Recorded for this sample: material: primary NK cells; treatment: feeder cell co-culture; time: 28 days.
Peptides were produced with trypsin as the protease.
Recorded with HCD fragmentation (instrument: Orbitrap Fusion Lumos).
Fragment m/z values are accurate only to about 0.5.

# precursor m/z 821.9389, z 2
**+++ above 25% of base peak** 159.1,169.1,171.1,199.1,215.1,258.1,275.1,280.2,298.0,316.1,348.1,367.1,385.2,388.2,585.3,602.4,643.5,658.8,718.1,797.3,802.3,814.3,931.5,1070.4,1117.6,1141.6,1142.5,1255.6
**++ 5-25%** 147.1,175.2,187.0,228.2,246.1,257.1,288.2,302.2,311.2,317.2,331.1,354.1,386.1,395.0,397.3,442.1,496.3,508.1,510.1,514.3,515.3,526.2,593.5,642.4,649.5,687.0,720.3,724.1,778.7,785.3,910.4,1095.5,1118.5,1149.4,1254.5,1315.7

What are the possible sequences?
* VDLPTWEAETIIQK	confident, 99%

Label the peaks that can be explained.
[(147.1, "y1"), (159.1, "immonium W"), (187.0, "a2"), (215.1, "b2"), (257.1, "y2-18"), (258.1, "y2-17"), (275.1, "y2"), (388.2, "y3"), (397.3, "a4"), (526.2, "b5"), (585.3, "y5-17"), (602.4, "y5"), (649.5, "y11-18(2+)"), (658.8, "y11(2+)"), (802.3, "y7"), (931.5, "y8"), (1117.6, "y9"), (1118.5, "y9 M+1"), (1142.5, "b10"), (1255.6, "b11"), (1315.7, "y11")]

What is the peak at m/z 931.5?
m/z 931.5 corresponds to y8, i.e. the last 8 residues (EAETIIQK), charge 1+.

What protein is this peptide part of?
Phosphatidylinositol 3,4,5-trisphosphate 5-phosphatase 1 (INPP5D, Q92835), residues 592 to 605.

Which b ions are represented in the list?
b2, b5, b10 and b11.